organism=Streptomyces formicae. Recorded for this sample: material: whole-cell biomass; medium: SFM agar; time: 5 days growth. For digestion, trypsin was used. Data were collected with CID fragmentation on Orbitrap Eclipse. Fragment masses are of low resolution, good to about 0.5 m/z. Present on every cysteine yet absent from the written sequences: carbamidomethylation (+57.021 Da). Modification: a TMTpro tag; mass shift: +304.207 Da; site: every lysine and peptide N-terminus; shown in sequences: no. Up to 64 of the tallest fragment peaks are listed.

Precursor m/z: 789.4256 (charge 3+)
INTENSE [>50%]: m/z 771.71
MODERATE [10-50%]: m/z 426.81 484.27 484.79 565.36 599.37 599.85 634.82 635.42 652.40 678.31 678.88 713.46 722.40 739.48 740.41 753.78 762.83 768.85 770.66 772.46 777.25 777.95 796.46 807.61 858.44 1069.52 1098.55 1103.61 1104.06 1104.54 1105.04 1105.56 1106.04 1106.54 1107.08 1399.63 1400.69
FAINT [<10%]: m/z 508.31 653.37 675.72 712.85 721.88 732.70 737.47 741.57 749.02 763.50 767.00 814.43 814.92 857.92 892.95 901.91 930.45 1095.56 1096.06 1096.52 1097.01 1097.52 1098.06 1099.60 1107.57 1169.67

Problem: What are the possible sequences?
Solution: KDDTEASSQGSSGGK
Conf.: 99%

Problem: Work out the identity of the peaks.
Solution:
b3 2+ 484.27
y6 796.46
y3 565.36
y4 652.40
b6 2+ 634.82
b11 2+ 858.44
y5 739.48
b2 2+ 426.81
b5 2+ 599.37
b7 2+ 678.31
y9 1098.55
y12 1399.63
y2 508.31
b12 2+ 901.91
y4 iso1 653.37
b8 2+ 721.88
b1 737.47
b13 2+ 930.45
y10 1169.67
b10 2+ 814.43
y13-H2O 2+ 749.02
b8-H2O 2+ 712.85
y9 iso1 1099.60

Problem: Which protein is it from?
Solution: Pyrrolo-quinoline quinone repeat domain-containing protein (KY5_3345c, A0A291QA52), residues 179 to 193.

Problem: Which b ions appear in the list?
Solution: b1, b2, b3, b5, b6, b7, b8, b10, b11, b12 and b13.

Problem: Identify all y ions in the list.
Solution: y2, y3, y4, y5, y6, y9, y10 and y12.